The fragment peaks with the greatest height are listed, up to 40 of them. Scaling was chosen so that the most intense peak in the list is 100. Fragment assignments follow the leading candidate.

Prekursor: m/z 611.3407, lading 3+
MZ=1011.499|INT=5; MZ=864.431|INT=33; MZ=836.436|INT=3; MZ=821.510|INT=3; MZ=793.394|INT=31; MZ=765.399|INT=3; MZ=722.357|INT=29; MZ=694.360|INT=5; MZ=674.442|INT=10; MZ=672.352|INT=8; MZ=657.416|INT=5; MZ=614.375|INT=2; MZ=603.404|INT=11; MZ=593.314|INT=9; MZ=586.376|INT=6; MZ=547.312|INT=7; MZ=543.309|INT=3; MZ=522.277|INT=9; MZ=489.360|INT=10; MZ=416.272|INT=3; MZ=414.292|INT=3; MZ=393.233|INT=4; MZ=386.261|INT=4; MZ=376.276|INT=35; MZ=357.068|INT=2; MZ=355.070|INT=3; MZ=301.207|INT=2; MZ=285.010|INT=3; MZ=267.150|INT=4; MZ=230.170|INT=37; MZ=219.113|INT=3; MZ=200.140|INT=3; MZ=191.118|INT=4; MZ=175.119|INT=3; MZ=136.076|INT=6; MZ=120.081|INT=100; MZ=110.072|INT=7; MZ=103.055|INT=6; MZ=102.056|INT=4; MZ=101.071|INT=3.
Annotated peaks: 376.276 -> y1 | 489.360 -> y2 | 603.404 -> y3 | 674.442 -> y4 | 821.510 -> y5 | 393.233 -> b1 | 522.277 -> b2 | 593.314 -> b3 | 722.357 -> b4 | 793.394 -> b5 | 864.431 -> b6 | 1011.499 -> b7 | 586.376 -> y3-NH3 | 657.416 -> y4-NH3 | 547.312 -> y8-NH3 2+ | 694.360 -> a4 | 765.399 -> a5 | 836.436 -> a6 | 191.118 -> internal AF-CO | 219.113 -> internal AF | 102.056 -> E immonium | 120.081 -> F immonium | 136.076 -> Y immonium | 230.170 -> cleaved tag
Possible peptides: {"[+229.1629]-YEAEAAFFANLK[+229.1629]": "99%"}
Modifications: a TMT 6/10/11-plex tag on the N-terminus and a TMT 6/10/11-plex tag on K12
Elemental formula: C81[13C]8H132N16[15N]2O23
Explained intensity: 87%
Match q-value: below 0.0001
From protein: cGMP-dependent protein kinase 1 (Prkg1, P0C605)
Species: Mus musculus
Neutral mass: 1831.000 Da
Residues whose order the peaks leave open: none

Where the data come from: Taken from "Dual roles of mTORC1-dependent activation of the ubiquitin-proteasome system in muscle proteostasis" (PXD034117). This sample is of Mus musculus origin. Sample conditions: material: skeletal muscle. The peptides result from digestion with trypsin. Instrument of acquisition: Q Exactive HF.